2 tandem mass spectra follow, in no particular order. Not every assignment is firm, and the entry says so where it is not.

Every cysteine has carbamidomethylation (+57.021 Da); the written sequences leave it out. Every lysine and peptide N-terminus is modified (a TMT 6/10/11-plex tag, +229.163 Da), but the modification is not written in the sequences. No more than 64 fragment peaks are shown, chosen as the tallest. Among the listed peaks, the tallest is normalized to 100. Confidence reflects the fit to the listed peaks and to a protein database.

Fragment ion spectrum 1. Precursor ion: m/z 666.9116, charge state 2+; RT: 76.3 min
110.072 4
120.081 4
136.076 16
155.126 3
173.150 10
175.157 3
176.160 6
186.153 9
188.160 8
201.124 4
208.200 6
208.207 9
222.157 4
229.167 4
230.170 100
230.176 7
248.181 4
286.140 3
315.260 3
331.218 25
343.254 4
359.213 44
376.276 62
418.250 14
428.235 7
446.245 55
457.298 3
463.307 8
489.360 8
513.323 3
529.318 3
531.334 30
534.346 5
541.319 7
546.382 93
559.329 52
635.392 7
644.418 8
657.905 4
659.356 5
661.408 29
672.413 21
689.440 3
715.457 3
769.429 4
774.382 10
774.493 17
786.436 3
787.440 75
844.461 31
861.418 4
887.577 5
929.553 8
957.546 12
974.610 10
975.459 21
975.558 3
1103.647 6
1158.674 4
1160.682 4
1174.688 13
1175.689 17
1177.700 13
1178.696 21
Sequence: ESLIDGIK
Probability: 50%
Could also be: ESILDGLK [50%]
Leucine and isoleucine cannot be told apart here.
Fragment matches for the first candidate: {"201.124": "internal SL", "230.170": "cleaved tag", "286.140": "internal IDG", "331.218": "a_1", "359.213": "b_1", "376.276": "y_1", "418.250": "a_2", "428.235": "b_2-H2O", "446.245": "b_2", "489.360": "y_2", "531.334": "a_3", "541.319": "b_3-H2O", "546.382": "y_3", "559.329": "b_3", "644.418": "a_4", "657.905": "p-H2O++", "661.408": "y_4", "672.413": "b_4", "769.429": "b_5-H2O", "774.493": "y_5", "787.440": "b_5", "844.461": "b_6", "887.577": "y_6", "929.553": "a_7", "957.546": "b_7", "974.610": "y_7"}
Probable second peptide in the scan: INSDDSNLYLTASK/3 at m/z 667.03, with b_2 457.298, y_2 463.307, y_3 534.346, y_4 635.392, b_4 659.356, b_5 774.382, b_6 861.418, b_7 975.459

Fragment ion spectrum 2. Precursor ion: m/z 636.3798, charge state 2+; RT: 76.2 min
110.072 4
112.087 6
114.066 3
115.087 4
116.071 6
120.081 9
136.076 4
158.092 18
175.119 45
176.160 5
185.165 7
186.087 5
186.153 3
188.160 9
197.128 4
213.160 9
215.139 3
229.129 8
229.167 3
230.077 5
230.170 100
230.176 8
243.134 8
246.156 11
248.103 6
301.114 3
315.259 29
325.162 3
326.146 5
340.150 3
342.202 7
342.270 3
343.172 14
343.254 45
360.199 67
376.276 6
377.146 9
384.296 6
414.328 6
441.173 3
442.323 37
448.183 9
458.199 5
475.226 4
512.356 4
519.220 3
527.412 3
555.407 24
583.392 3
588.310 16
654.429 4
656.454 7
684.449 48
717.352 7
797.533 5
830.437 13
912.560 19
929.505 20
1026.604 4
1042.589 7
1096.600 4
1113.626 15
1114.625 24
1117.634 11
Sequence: IVLEIDNAR
Probability: 65%
Could also be: VILEIDNAR [10%]; none of these [25%]
The order of two neighbouring residues is in doubt.
Fragment matches for the first candidate: {"112.087": "imm R-NH3", "158.092": "y_1-NH3", "175.119": "y_1", "185.165": "internal VL-CO", "186.087": "internal NA", "213.160": "internal VL", "215.139": "internal LE-CO", "229.129": "y_2-NH3", "230.077": "internal DN", "230.170": "cleaved tag", "243.134": "internal LE", "246.156": "y_2", "301.114": "internal DNA", "315.259": "a_1", "342.202": "internal VLE", "343.172": "y_3-NH3", "343.254": "b_1", "360.199": "y_3", "414.328": "a_2", "442.323": "b_2", "458.199": "y_4-NH3", "475.226": "y_4", "527.412": "a_3", "555.407": "b_3", "588.310": "y_5", "656.454": "a_4", "684.449": "b_4", "717.352": "y_6", "797.533": "b_5", "830.437": "y_7", "912.560": "b_6", "929.505": "y_8", "1026.604": "b_7"}

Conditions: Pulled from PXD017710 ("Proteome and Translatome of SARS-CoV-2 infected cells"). Origin (species): Homo sapiens. Enzyme used for proteolysis: trypsin. Fragment spectra were generated by HCD and measured on Q Exactive HF.